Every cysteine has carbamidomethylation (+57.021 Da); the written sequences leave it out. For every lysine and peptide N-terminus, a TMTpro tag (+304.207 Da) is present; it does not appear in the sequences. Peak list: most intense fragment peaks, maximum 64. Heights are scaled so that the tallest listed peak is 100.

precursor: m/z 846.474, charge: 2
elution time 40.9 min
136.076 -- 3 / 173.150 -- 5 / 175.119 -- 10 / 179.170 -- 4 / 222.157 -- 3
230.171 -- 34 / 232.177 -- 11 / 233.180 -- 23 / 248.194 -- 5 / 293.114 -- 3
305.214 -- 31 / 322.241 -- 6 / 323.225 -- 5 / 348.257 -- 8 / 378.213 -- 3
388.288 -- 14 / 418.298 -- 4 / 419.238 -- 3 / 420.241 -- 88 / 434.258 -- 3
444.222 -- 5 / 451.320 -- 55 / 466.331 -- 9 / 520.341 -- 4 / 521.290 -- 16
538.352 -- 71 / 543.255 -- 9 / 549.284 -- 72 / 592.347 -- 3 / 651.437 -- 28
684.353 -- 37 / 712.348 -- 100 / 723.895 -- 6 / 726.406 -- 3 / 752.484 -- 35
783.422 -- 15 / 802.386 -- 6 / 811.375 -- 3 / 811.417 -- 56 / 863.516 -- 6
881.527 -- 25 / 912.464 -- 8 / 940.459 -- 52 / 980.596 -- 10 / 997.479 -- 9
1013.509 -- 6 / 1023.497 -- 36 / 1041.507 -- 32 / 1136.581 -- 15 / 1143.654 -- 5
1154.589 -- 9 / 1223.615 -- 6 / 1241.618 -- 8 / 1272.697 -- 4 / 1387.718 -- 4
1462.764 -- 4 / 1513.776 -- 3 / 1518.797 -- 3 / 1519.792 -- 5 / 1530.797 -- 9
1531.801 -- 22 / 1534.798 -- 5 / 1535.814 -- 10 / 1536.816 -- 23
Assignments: y1 +K 451.320, y2 +S 538.352, y3 +L 651.437, y4 +T 752.484, y5 +E 881.527, y6 +V 980.596, y7 +Y 1143.654, y8 +E 1272.697, b1 +D 420.241, b2 +E 549.284, b3 +Y 712.348, b4 +V 811.417, b5 +E 940.459, b6 +T 1041.507, b7 +L 1154.589, b8 +S 1241.618, y2-H2O 520.341, y5-H2O 863.516, b6-H2O 1023.497, b7-H2O 1136.581, b8-H2O 1223.615, a2 521.290, a3 684.353, a4 783.422, a5 912.464, a6 1013.509, int(EY) 293.114, imm(Y) 136.076, intact tag 305.214
Suggested sequence: DEYVETLSK
Certainty: 99%
Theoretical neutral mass: 1690.9275 Da; Intensity explained: 75%; Taxon: Rattus norvegicus; Measured neutral mass: 1690.933 Da

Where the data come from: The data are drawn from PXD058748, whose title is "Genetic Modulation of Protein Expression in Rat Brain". Sample organism: Rattus norvegicus. Digestion of the proteins employed trypsin. The peptide ions were fragmented by HCD; the mass spectrometer was Orbitrap Fusion.